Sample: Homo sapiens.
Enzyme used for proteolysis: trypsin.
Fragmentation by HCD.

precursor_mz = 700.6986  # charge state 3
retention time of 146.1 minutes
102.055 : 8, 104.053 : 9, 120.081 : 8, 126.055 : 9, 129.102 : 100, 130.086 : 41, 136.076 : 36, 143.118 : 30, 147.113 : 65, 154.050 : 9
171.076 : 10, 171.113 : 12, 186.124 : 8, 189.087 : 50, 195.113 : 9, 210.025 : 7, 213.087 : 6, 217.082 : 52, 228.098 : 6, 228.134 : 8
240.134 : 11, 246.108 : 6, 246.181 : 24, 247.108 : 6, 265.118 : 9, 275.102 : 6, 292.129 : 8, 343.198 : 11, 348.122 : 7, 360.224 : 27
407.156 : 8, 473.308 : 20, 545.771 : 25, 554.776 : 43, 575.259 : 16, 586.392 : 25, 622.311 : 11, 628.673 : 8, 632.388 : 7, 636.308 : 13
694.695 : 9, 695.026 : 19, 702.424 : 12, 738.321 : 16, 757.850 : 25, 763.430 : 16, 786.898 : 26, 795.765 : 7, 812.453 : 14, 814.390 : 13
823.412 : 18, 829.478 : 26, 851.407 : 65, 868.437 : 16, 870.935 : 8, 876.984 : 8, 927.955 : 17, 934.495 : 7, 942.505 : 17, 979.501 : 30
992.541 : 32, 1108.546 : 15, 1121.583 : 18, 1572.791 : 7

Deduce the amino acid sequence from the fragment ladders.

Precursor (3+) at m/z 700.6986: neutral mass 2099.074 Da.

y series from the C-terminal end, starting value H2O + H+ (19.018):
y1 147.113: +128.095 = K
y2 246.181: +99.068 = V
y3 360.224: +114.043 = N
y4 473.308: +113.084 = L/I
y5 586.392: +113.084 = L/I
y7 829.478: +243.086 = a gap (could be D + Q, or E + N, or G + W, in either order)
y8 992.541: +163.063 = Y
y9 1121.583: +129.042 = E
Subtracting the last y ion from MH+: 978.50 = an unread stretch

The b series is read from the N-terminus and starts from a proton (1.007):
b2 217.082: +216.075 = a gap (could be D + T, or E + S, in either order)
b3 348.122: +131.040 = M
b5 575.259: +227.137 = a gap (could be A + R, or L/I + N, or Q + V, in either order)
b6 738.321: +163.062 = Y
b7 851.407: +113.086 = L/I
b8 979.501: +128.094 = K
b9 1108.546: +129.045 = E

What the steps support is {216.075}M{227.137}YLKEY{243.086}LLNVK; they leave the rest open. Leu and Ile weigh the same, so both are written L.

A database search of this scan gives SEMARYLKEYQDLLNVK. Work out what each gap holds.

- SE: calculated 216.075, observed 216.075
- AR: calculated 227.138, observed 227.137
- QD: calculated 243.086, observed 243.086
Its calculated mass is 2099.072 Da, and the precursor gives 2099.074.

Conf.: secure, 99%
Fragment ions: 147.113 is y1, 246.181 is y2, 360.224 is y3, 473.308 is y4, 586.392 is y5, 829.478 is y7, 992.541 is y8, 1121.583 is y9, 876.984 is y14²⁺, 942.505 is y15²⁺, 628.673 is y15³⁺, 217.082 is b2, 348.122 is b3, 575.259 is b5, 738.321 is b6, 851.407 is b7, 979.501 is b8, 1108.546 is b9, 554.776 is b9²⁺, 636.308 is b10²⁺, 757.850 is b12²⁺, 814.390 is b13²⁺, 870.935 is b14²⁺, 927.955 is b15²⁺, 129.102 is y1-H2O, 130.086 is y1-NH3, 343.198 is y3-NH3, 812.453 is y7-NH3, 545.771 is b9-H2O²⁺, 189.087 is a2, 823.412 is a7, 694.695 is p-H2O³⁺, 695.026 is p-NH3³⁺, 228.134 is int(LN), 292.129 is int(YQ), 407.156 is int(YQD), 102.055 is Imm-E, 104.053 is Imm-M, 136.076 is Imm-Y